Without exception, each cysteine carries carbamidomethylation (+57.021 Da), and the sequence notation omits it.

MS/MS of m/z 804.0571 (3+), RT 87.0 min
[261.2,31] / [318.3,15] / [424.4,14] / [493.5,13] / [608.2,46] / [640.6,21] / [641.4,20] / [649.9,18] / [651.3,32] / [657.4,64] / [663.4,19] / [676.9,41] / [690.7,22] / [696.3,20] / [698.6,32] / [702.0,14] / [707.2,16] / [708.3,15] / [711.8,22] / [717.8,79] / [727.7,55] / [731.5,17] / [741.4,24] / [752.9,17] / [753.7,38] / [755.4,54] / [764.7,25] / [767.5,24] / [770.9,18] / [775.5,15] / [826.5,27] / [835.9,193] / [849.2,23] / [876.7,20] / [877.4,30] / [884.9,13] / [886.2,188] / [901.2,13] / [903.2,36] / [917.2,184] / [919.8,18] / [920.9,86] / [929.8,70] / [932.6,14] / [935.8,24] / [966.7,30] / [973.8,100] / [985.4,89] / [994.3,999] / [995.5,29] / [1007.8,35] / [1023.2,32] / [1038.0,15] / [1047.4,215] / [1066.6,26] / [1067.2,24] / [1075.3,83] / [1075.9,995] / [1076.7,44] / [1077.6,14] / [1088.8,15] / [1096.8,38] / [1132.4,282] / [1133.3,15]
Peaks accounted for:
261.2  y2
741.4  y6
1047.4  y18(2+)
1096.8  y19(2+)
835.9  b15(2+)
994.3  b18(2+)
1075.9  b19(2+)
1132.4  b20(2+)
886.2  b16(2+) or y15(2+)
920.9  b17-17(2+) or b17-18(2+)
985.4  b18-18(2+) or b18-17(2+)
Proposed peptide: AFVPPKFDQPERDAATSEYLE
Match confidence: firm
Modified residues: none; Monoisotopic mass: 2409.1489 Da; Error: +0.3 ppm; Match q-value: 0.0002; Stretches of unproven order: A1-F2, P4-A15, T16-E18

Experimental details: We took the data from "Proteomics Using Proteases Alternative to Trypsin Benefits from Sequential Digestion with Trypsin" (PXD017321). Organism: Schizosaccharomyces pombe OY26. Sample conditions: strain: oy26; material: whole cell lysate; extract: in-gel digest with GluC. Digestion enzyme: Glu-C. Instrument: LTQ Orbitrap Elite, CID. Fragment m/z values are accurate only to about 0.5.